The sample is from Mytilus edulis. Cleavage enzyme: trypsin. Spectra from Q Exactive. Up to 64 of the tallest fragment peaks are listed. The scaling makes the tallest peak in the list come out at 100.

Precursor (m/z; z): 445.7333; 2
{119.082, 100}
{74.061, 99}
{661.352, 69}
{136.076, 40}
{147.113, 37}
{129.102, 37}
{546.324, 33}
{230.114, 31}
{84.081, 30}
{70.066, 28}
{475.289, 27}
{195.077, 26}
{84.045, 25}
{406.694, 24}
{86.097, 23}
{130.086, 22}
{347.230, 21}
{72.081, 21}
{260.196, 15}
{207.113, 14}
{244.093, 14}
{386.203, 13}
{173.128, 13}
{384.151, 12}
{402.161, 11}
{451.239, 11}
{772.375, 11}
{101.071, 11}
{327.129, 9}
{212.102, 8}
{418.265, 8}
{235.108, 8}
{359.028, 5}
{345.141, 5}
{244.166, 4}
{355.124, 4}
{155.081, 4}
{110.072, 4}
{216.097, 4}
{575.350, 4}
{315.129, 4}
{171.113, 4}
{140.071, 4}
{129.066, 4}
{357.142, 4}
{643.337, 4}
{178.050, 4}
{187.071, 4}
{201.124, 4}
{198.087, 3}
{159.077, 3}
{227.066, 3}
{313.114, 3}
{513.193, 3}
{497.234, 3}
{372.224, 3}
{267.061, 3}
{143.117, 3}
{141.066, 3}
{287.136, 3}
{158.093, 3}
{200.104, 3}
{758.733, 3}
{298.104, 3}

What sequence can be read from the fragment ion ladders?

Precursor neutral mass is 889.452 Da (m/z 445.7333, charge state 2+).

The y ladder begins at 19.018 (water plus a proton) and is read from the C-terminus:
y1 147.113: +128.095 = K
y2 260.196: +113.083 = L/I
y3 347.230: +87.034 = S
y4 418.265: +71.035 = A
y5 475.289: +57.024 = G
y6 546.324: +71.035 = A
y7 661.352: +115.028 = D
What is left from the last y ion to MH+: 229.11 = a gap that could be Q + T

From the N-terminus, the b series, with one proton (1.007) as its origin:
b2 230.114: +229.107 = a gap that could be Q + T
b3 345.141: +115.027 = D

Reading, N- to C-terminus: [229.107]DAGASLK (unresolved stretches are given as masses). L is written for L/I.

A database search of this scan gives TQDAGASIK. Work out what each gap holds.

229.107 = TQ (calculated 229.106)
Calculated mass 889.451 Da; observed 889.452 Da.

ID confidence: 99%
Matched peaks: 74.061 (a1), 661.352 (y7), 147.113 (y1), 129.102 (y1-H2O), 546.324 (y6), 230.114 (b2), 84.081 (imm K-NH3), 475.289 (y5), 84.045 (imm Q-NH3), 86.097 (imm L/I), 130.086 (y1-NH3), 347.230 (y3), 260.196 (y2), 244.093 (int QD), 386.203 (y8-H2O^2), 101.071 (imm Q), 327.129 (b3-H2O), 212.102 (b2-H2O), 418.265 (y4), 345.141 (b3), 216.097 (int GAS), 315.129 (int QDA), 129.066 (int AG), 643.337 (y7-H2O), 187.071 (int DA), 201.124 (y4-NH3^2), 198.087 (int GAS-H2O), 159.077 (int AS), 141.066 (int AS-H2O), 287.136 (int AGAS), 200.104 (int AGA)